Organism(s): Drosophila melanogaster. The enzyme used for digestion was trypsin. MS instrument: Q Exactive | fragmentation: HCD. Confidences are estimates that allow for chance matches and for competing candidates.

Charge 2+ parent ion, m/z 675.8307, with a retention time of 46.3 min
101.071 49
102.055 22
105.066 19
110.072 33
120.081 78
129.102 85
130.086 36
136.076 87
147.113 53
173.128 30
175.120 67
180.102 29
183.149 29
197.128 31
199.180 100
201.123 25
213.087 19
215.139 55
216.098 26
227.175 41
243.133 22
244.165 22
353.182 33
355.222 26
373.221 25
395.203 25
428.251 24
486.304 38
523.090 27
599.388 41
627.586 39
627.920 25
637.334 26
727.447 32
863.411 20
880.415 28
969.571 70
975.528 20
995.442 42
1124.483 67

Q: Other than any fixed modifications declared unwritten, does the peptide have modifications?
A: No.

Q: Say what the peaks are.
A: 175.120 -> y1 +R; 395.203 -> y3 +GY; 637.334 -> y5 +EL; 880.415 -> y7 +QD; 995.442 -> y8 +D; 1124.483 -> y9 +E; 227.175 -> b2 +IL; 199.180 -> a2; 101.071 -> imm Q; 102.055 -> imm E; 136.076 -> imm Y

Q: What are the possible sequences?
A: ILEDQDELGYR (99%)

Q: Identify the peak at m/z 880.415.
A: Peak at m/z 880.415, assigned y7: the last 7 residues (QDELGYR), charge 1+.

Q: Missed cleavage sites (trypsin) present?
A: No missed cleavages.